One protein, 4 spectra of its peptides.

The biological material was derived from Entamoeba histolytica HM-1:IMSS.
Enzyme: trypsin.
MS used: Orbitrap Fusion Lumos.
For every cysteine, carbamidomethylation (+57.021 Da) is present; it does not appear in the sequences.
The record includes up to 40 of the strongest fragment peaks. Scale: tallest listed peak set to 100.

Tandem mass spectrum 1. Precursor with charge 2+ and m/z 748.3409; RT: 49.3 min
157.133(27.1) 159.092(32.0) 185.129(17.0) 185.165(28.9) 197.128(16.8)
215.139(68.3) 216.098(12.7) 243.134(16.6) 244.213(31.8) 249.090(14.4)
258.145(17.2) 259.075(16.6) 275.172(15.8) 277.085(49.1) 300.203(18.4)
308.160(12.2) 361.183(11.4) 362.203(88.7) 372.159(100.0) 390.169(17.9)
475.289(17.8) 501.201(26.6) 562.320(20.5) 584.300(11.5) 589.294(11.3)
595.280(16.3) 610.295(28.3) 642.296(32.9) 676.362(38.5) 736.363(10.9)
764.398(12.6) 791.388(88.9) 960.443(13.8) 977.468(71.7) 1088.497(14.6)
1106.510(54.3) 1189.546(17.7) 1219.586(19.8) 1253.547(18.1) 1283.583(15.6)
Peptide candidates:
#1 EIM(ox)EWDNSISQK | very strong
Fragment assignments:
372.159 b3-H2O
791.388 y7
362.203 y3
977.468 y8
215.139 a2
1106.510 y9
277.085 internal-M(ox)E
676.362 y6
159.092 Imm-W
501.201 b4-H2O
562.320 y5
1253.547 y10
390.169 b3
475.289 y4
1189.546 y10-CH4SO
258.145 y2-NH3
243.134 b2
259.075 internal-M(ox)E-H2O
275.172 y2
1088.497 y9-H2O
249.090 internal-M(ox)E-CO
960.443 y8-NH3
216.098 internal-SQ

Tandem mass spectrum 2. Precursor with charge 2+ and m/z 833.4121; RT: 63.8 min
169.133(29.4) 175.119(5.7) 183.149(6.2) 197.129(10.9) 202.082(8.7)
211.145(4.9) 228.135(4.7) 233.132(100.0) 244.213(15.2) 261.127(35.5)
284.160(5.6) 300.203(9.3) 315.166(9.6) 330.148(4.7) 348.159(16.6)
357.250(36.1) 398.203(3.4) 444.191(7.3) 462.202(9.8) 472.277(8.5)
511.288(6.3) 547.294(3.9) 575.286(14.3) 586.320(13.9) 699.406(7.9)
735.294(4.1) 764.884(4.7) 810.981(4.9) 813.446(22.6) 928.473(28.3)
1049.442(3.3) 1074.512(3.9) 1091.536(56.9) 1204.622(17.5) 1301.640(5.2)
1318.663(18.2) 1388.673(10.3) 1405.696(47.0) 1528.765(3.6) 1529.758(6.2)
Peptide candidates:
#1 M(ox)ISNLYDNLNDPIK | very strong
Fragment assignments:
233.132 a2
1091.536 y9
1405.696 y12
357.250 y3
261.127 b2
928.473 y8
813.446 y7
1318.663 y11
1204.622 y10
348.159 b3
575.286 b5
586.320 y5
197.129 b2-CH4SO
1388.673 y12-NH3
462.202 b4
315.166 internal-ISN
202.082 internal-SN
472.277 y4
699.406 y6
444.191 b4-H2O
511.288 b5-CH4SO
183.149 internal-PI-CO
284.160 b3-CH4SO
1301.640 y11-NH3
211.145 internal-PI
330.148 b3-H2O
228.135 internal-NL
1074.512 y9-NH3
547.294 a5
398.203 b4-CH4SO

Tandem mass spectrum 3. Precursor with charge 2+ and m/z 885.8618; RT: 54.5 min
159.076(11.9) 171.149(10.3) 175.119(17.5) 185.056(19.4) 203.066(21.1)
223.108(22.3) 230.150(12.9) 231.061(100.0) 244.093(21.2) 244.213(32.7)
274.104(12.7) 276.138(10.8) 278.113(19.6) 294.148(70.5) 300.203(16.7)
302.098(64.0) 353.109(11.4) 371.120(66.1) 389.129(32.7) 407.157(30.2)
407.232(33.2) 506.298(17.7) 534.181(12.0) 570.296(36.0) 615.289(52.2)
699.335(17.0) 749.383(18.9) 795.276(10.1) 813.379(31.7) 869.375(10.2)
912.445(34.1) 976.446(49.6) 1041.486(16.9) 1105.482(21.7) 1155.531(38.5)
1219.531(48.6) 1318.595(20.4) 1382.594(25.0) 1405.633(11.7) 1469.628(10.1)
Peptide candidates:
#1 DDASYNEYNEYIM(ox)K | very strong
Fragment assignments:
231.061 b2
294.148 y2
371.120 b4-H2O
302.098 b3
976.446 y7
1219.531 y9
1155.531 y9-CH4SO
570.296 y4
912.445 y7-CH4SO
407.232 y3
389.129 b4
813.379 y6
407.157 internal-YNE
1382.594 y10
1105.482 y8
244.093 internal-NE
203.066 a2
1318.595 y10-CH4SO
278.113 internal-YN
749.383 y6-CH4SO
506.298 y4-CH4SO
699.335 y5
1041.486 y8-CH4SO
230.150 y2-CH4SO
274.104 a3
534.181 b5-H2O
159.076 internal-AS
1405.633 y11-CH4SO
276.138 y2-H2O
795.276 b7
1469.628 y11

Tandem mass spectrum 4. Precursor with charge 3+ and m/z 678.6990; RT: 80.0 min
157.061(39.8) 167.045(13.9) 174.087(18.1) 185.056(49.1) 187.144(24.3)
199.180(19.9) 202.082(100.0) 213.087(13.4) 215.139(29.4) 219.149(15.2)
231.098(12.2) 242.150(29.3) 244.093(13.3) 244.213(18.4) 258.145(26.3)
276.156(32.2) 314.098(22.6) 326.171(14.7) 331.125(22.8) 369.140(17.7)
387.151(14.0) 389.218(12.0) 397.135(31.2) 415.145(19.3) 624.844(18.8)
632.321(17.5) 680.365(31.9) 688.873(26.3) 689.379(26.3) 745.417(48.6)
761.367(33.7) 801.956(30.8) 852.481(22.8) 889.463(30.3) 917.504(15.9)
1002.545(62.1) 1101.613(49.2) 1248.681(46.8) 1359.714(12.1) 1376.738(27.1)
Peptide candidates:
#1 SNETLIQFVLKEENIEK | very strong
Fragment assignments:
202.082 b2
1002.545 y8
1101.613 y9
185.056 b2-NH3
745.417 y12++
1248.681 y10
761.367 y6
276.156 y2
680.365 y11-NH3++
801.956 y13++
889.463 y7
215.139 internal-TL
242.150 internal-IQ
1376.738 y11
258.145 y2-H2O
688.873 y11++
689.379 y11++ M+1
187.144 internal-TL-CO
331.125 b3
852.481 y14++
314.098 b3-NH3
415.145 b4-NH3
624.844 y10++
174.087 a2
632.321 y5
213.087 internal-ET-H2O
244.093 internal-NE
231.098 internal-ET
1359.714 y11-NH3
389.218 internal-IQF

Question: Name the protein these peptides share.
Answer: Uncharacterized protein (EHI_015230, C4M0W1).

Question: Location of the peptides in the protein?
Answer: SNETLIQFVLKEENIEK (42-58), MISNLYDNLNDPIK (139-152), EIMEWDNSISQK (192-203), DDASYNEYNEYIMK (391-404).

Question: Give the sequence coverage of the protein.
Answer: In residues: 57 of 526, or 11%.